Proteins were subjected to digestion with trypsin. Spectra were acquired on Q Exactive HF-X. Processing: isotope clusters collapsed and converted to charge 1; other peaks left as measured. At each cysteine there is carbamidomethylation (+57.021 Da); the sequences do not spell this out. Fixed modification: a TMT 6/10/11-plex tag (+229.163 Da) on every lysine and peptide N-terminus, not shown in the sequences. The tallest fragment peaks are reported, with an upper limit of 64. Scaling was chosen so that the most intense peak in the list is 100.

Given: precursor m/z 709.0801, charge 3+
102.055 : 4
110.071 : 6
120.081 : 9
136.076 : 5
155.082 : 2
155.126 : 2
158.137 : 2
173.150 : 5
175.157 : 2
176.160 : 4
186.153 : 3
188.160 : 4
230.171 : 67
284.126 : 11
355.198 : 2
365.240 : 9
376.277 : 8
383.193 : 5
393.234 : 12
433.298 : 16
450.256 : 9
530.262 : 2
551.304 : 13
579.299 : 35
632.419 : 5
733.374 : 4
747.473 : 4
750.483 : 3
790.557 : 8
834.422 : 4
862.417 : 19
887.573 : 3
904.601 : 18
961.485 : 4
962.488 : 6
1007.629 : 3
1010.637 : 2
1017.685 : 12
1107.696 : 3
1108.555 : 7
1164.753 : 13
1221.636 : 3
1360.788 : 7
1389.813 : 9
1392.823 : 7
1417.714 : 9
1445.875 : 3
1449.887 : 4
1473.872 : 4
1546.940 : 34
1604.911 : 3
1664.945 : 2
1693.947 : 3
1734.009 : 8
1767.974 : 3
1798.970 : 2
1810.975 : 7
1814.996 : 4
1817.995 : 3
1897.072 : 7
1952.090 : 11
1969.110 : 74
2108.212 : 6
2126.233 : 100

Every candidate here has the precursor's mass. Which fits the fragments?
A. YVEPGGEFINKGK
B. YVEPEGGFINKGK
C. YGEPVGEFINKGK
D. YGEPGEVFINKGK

It is D, YGEPGEVFINKGK.

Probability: 0.99
Marked peaks: y1 376.277, y2 433.298, y3 790.557, y4 904.601, y5 1017.685, y6 1164.753, y7++ 632.419, y9 1449.887, y10 1546.940, b1 393.234, b2 450.256, b3 579.299, b5 733.374, b6 862.417, b7 961.485, b8 1108.555, b9 1221.636, y4-NH3 887.573, a1 365.240, a3 551.304, a6 834.422, GEP internal 284.126, PGEV internal 383.193, PGEVF internal 530.262, immonium E 102.055, immonium F 120.081, immonium Y 136.076, cleaved tag 230.171